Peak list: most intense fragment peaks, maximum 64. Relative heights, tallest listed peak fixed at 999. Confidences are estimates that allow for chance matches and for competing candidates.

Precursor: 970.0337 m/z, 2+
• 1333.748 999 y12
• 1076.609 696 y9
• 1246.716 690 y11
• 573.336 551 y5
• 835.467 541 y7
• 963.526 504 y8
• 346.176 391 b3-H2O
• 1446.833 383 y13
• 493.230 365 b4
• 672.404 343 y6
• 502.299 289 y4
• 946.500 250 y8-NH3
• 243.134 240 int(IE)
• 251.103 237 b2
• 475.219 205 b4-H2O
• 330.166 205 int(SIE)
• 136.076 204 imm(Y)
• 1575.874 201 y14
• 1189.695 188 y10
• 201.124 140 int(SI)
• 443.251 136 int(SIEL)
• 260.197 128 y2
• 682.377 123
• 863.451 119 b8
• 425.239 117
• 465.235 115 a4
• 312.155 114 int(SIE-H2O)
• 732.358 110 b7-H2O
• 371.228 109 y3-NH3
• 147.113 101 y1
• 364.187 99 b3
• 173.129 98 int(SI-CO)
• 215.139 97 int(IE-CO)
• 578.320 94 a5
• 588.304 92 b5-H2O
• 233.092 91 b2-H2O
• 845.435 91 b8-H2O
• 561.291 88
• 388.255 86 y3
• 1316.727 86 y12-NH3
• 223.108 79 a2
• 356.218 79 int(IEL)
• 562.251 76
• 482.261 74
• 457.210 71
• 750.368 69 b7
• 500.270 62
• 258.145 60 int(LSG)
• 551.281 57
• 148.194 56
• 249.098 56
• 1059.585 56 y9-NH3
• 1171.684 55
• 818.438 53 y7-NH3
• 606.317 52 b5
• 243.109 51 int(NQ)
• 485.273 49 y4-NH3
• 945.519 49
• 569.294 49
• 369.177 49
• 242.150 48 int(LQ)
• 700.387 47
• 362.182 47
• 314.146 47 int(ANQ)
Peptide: YSIELSGLLQYVANQLK
How sure: 99%
Mods: none | Elemental formula: C89H143N21O27 | Precursor error: +3.4 ppm | Intensity explained: 90% | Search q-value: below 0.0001 | Protein: THO complex subunit 2 (tho2, E2QCS8) | Location: 714-730 | Taxon: Drosophila melanogaster | Residues whose order the peaks leave open: Y1-S2

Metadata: The sample under study is from Drosophila melanogaster. Experimental condition: strain: S2R+; material: cells; genotype: control knockdown (lacZ dsRNA). Protease for the digest: trypsin. Instrument and fragmentation method: Q Exactive Plus, HCD.